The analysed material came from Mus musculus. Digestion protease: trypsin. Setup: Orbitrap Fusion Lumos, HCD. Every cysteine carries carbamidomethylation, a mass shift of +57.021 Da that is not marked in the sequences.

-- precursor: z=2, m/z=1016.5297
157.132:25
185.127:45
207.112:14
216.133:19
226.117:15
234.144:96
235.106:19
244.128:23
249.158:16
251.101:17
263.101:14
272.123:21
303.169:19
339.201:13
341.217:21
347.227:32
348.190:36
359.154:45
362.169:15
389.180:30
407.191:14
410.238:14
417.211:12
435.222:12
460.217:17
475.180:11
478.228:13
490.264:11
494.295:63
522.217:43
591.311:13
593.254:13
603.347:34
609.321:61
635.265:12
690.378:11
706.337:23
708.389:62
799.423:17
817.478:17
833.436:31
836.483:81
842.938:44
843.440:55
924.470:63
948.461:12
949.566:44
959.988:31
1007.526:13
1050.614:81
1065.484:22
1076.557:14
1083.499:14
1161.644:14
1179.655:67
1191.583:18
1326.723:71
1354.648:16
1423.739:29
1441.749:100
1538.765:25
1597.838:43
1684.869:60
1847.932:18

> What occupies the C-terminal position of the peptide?
Lysine, K.

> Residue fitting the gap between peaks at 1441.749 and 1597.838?
With a residue mass of 156.090, lysine (K) with formylation matches the gap of 156.089.

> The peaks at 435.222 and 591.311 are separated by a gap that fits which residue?
The gap comes to 156.089. The residue that fits is lysine (K) with formylation, residue mass 156.090.

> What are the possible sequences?
#1 IAYSK[Formyl]DFETLKVDFLSK | 90%

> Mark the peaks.
a2: 157.132
b2: 185.127
internal-AY-CO: 207.112
y2-H2O: 216.133
internal-SK[Formyl]-H2O: 226.117
y2: 234.144
internal-AY: 235.106
internal-SK[Formyl]: 244.128
internal-YS: 251.101
internal-DF: 263.101
internal-K[Formyl]D: 272.123
y3: 347.227
b3: 348.190
internal-SK[Formyl]D: 359.154
internal-VDF: 362.169
internal-YSK[Formyl]-H2O: 389.180
internal-YSK[Formyl]: 407.191
b4-H2O: 417.211
b4: 435.222
internal-AYSK[Formyl]: 478.228
internal-KVDF: 490.264
y4: 494.295
internal-YSK[Formyl]D: 522.217
b5: 591.311
y5: 609.321
y6-H2O: 690.378
b6: 706.337
y6: 708.389
y13 2+: 799.423
y7: 836.483
y14 2+: 842.938
y14 2+ isotope: 843.440
y15 2+: 924.470
y8: 949.566
y16 2+: 959.988
parent-H2O 2+: 1007.526
y9: 1050.614
b9-H2O: 1065.484
b9: 1083.499
y10-H2O: 1161.644
y10: 1179.655
y11: 1326.723
b12: 1423.739
y12: 1441.749
b13: 1538.765
y13: 1597.838
y14: 1684.869
y15: 1847.932

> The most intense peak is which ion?
The identity of the m/z 1441.749 peak is y12: the last 12 residues (DFETLKVDFLSK), charge 1+.

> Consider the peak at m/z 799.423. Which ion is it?
Peak m/z 799.423 -> y13 2+: the last 13 residues (KDFETLKVDFLSK), charge 2+.

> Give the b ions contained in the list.
b2, b3, b4, b5, b6, b9, b12 and b13.

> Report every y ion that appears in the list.
y2, y3, y4, y5, y6, y7, y8, y9, y10, y11, y12, y13, y14, y15 and y16.